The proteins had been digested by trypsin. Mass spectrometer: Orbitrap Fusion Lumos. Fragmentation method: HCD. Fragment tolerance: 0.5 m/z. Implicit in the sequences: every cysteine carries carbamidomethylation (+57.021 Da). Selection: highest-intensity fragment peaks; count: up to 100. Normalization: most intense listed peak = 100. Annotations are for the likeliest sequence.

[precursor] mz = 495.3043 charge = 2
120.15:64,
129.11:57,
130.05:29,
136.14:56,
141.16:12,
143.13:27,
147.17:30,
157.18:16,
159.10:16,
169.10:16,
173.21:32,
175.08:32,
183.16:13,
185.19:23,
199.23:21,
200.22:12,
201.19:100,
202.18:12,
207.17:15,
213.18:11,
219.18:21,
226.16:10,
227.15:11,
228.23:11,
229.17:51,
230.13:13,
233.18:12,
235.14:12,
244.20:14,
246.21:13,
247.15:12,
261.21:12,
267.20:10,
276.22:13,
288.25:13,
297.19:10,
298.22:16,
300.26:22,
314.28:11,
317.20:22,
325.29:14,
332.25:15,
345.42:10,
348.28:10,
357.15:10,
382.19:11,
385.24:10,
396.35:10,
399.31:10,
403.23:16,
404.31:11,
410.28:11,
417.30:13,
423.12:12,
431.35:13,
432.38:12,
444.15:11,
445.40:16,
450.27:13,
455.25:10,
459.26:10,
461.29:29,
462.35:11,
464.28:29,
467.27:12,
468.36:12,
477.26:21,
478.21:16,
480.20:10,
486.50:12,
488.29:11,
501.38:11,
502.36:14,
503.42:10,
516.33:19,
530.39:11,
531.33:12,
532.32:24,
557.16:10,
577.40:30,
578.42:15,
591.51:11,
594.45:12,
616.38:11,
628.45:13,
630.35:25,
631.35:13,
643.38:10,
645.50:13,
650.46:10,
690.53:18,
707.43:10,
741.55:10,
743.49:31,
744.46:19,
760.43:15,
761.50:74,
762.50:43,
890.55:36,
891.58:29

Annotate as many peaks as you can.
147.17 y1; 246.21 y2; 317.20 y3; 464.28 y4; 577.40 y5; 690.53 y6; 761.50 y7; 890.55 y8; 229.17 b2; 129.11 y1-H2O; 201.19 a2; 300.26 b3 or y3-NH3; 486.50 prec-H2O^2; 120.15 immonium F; 578.42 y5 iso1; 762.50 y7 iso1

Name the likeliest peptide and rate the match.
VEAILFAVK 99%

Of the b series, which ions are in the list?
b2.